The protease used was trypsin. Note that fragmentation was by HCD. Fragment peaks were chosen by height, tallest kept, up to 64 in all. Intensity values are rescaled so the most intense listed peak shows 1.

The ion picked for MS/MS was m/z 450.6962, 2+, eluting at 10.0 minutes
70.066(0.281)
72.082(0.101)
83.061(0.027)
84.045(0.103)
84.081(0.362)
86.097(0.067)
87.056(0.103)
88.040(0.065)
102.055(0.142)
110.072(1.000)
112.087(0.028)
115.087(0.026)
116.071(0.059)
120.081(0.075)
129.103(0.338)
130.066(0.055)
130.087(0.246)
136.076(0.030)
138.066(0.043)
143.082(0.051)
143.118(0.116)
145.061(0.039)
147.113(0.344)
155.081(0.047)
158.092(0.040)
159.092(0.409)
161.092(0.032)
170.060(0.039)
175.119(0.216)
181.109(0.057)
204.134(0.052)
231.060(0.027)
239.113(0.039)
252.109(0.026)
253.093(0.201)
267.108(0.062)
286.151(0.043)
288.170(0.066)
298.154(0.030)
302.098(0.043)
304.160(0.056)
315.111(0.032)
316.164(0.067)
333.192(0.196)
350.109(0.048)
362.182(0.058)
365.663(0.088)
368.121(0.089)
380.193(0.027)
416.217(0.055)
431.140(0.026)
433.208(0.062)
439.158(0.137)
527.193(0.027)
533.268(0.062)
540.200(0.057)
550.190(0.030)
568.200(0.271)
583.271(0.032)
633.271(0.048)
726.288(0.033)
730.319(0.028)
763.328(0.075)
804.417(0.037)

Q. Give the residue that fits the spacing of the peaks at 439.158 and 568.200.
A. That is a gap of 129.042, so it matches glutamate (E) (residue mass 129.043).

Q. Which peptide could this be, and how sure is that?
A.
  HDDAEWK (near certain)

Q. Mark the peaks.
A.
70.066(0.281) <none>
72.082(0.101) <none>
83.061(0.027) <none>
84.045(0.103) <imm E-H2O>
84.081(0.362) <imm K-NH3>
86.097(0.067) <none>
87.056(0.103) <none>
88.040(0.065) <imm D>
102.055(0.142) <imm E>
110.072(1.000) <imm H>
112.087(0.028) <none>
115.087(0.026) <none>
116.071(0.059) <none>
120.081(0.075) <none>
129.103(0.338) <y1-H2O>
130.066(0.055) <none>
130.087(0.246) <y1-NH3>
136.076(0.030) <none>
138.066(0.043) <none>
143.082(0.051) <none>
143.118(0.116) <none>
145.061(0.039) <none>
147.113(0.344) <y1>
155.081(0.047) <none>
158.092(0.040) <none>
159.092(0.409) <imm W>
161.092(0.032) <none>
170.060(0.039) <none>
175.119(0.216) <none>
181.109(0.057) <none>
204.134(0.052) <none>
231.060(0.027) <int(DD)>
239.113(0.039) <none>
252.109(0.026) <none>
253.093(0.201) <b2>
267.108(0.062) <none>
286.151(0.043) <none>
288.170(0.066) <none>
298.154(0.030) <none>
302.098(0.043) <int(DDA)>
304.160(0.056) <none>
315.111(0.032) <none>
316.164(0.067) <y2-NH3>
333.192(0.196) <y2>
350.109(0.048) <b3-H2O>
362.182(0.058) <none>
365.663(0.088) <none>
368.121(0.089) <b3>
380.193(0.027) <none>
416.217(0.055) <none>
431.140(0.026) <int(DDAE)>
433.208(0.062) <none>
439.158(0.137) <b4>
527.193(0.027) <none>
533.268(0.062) <y4>
540.200(0.057) <none>
550.190(0.030) <b5-H2O>
568.200(0.271) <b5>
583.271(0.032) <none>
633.271(0.048) <none>
726.288(0.033) <none>
730.319(0.028) <none>
763.328(0.075) <y6>
804.417(0.037) <none>